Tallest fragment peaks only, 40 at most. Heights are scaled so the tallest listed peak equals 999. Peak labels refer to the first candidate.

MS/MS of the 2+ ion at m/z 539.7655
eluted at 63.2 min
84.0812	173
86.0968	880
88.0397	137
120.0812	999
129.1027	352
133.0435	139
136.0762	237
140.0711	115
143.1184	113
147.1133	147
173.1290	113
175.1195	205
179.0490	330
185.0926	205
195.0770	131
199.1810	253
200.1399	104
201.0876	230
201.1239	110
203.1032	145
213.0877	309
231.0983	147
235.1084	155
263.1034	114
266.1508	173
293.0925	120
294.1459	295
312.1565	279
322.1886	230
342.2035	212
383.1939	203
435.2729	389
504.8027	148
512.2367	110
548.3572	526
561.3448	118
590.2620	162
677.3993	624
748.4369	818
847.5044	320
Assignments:
imm F	120.0812
imm L/I	86.0968
y1	179.0490
a2	199.1810
b3	342.2035
y5	590.2620
imm C(cam)	133.0435
imm D	88.0397
y2	293.0925
Best hit: IIDFPLSNC(+57.02)
Posterior probability: 0.65
Could also be: other - 0.35
Observed mass: 1077.516 Da

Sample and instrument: Experimental condition: organism: mouse cecal microbiota; treatment: 100% U-13C glucose labelling; medium: deoxygenated M9 medium with 0.3 g/L sodium thioglycolate; setting: anaerobic incubation. Enzyme used for proteolysis: trypsin. Acquisition: HCD on Orbitrap Fusion Lumos.